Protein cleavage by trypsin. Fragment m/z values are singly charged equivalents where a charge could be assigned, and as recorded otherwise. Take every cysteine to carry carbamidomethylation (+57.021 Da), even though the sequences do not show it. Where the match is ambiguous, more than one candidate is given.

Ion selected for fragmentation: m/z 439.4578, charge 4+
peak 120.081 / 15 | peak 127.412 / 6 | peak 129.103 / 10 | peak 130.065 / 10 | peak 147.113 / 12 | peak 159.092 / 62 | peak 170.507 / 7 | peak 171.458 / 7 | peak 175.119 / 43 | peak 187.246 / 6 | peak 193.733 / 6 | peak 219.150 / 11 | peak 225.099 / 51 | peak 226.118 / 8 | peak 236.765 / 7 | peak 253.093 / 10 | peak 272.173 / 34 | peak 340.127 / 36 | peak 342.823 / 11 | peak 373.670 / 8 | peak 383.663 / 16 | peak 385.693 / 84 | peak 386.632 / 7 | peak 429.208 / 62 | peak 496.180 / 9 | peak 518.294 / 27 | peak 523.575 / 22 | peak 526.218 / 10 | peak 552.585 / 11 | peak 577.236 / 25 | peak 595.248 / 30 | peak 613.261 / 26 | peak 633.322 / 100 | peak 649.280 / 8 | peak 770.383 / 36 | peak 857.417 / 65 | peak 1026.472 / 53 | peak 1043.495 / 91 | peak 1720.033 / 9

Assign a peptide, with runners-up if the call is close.
  VSHDSSVWSHDETIR - 0.99

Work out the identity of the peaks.
175.12	y1
518.29	y4
633.32	y5
770.38	y6
385.69	y6²⁺
857.42	y7
429.21	y7²⁺
1043.50	y8
523.58	y13³⁺
552.59	y14³⁺
526.22	b5
613.26	b6
1026.47	y8-NH3
595.25	b6-H2O
225.10	internal SH
253.09	internal HD
340.13	internal SHD
159.09	W immonium

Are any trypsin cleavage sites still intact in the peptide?
Count: 0.

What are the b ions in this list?
b5 and b6.

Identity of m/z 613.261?
The peak at m/z 613.261 comes from b6, that is, the first 6 residues (VSHDSS), charge 1+.